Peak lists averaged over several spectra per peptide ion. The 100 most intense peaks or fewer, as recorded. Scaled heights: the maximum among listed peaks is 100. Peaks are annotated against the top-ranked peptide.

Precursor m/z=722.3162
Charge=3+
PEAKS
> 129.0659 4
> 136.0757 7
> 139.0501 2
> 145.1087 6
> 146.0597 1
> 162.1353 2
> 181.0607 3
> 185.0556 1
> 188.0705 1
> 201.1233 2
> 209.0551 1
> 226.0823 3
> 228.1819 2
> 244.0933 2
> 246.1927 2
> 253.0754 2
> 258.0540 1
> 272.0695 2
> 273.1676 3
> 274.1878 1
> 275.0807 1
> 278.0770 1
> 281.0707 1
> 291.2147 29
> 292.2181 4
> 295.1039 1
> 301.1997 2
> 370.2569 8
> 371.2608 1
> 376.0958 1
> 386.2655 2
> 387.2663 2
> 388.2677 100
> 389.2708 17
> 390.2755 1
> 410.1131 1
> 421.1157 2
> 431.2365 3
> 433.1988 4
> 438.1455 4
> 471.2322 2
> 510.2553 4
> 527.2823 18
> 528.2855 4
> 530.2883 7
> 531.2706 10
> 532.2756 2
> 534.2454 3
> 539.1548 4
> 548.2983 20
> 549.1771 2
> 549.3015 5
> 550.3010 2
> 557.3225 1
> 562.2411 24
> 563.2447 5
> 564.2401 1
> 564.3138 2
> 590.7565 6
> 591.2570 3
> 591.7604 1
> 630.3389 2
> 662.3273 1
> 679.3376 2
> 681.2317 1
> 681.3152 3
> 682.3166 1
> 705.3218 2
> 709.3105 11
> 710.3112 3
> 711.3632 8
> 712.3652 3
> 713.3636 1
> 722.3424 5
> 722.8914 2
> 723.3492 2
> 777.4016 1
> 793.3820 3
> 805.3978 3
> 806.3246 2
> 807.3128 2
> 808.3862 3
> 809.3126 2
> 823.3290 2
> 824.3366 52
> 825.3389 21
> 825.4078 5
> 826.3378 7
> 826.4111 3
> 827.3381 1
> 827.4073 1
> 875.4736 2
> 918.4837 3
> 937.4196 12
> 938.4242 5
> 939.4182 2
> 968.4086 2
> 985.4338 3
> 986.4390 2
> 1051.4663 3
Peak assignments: 136.0757 is imm Y; 145.1087 is intact tag; 226.0823 is int. NE-H2O; 244.0933 is int. NE; 273.1676 is b1+; 274.1878 is y1-NH3+; 275.0807 is int. C(+57.02)N; 291.2147 is y1+; 292.2181 is y1+ 13C; 370.2569 is y2-H2O+; 371.2608 is y2-H2O+ 13C; 388.2677 is y2+; 389.2708 is y2+ 13C; 390.2755 is y2+ 13C2; 433.1988 is b2+; 438.1455 is int. C(+57.02)NY; 530.2883 is y3-H2O+; 531.2706 is y3-NH3+; 532.2756 is y3-NH3+ 13C; 534.2454 is a3+; 548.2983 is y3+; 549.3015 is y3+ 13C; 550.3010 is y3+ 13C2; 562.2411 is b3+; 563.2447 is b3+ 13C; 564.2401 is b3+ 13C2; 681.3152 is a4+; 682.3166 is a4+ 13C; 709.3105 is b4+; 710.3112 is b4+ 13C; 711.3632 is y4+; 712.3652 is y4+ 13C; 713.3636 is y4+ 13C2; 806.3246 is b5-H2O+; 807.3128 is b5-NH3+; 824.3366 is b5+; 825.3389 is b5+ 13C; 825.4078 is y5+; 826.3378 is b5+ 13C2; 826.4111 is y5+ 13C; 827.3381 is b5+ 13C3; 827.4073 is y5+ 13C2; 937.4196 is b6+; 938.4242 is b6+ 13C; 939.4182 is b6+ 13C2; 968.4086 is y6-NH3+; 985.4338 is y6+; 986.4390 is y6+ 13C; 1051.4663 is b7+
Sequence: (+144.10)-QC(+57.02)EFDINEC(+57.02)NYC(+57.02)PK(+144.10)
Estimated probability: 0.99
Modified residues: an iTRAQ 4-plex tag on the N-terminus, carbamidomethylation on C2, carbamidomethylation on C9, carbamidomethylation on C12 and an iTRAQ 4-plex tag on K14 | Chemical formula: C85[13C]6H137N23[15N]2O30S3 | Monoisotopic mass: 2163.9267 Da | Matched intensity: 77%

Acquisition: Taxon: Plasmodium falciparum. Peptides were fragmented with HCD.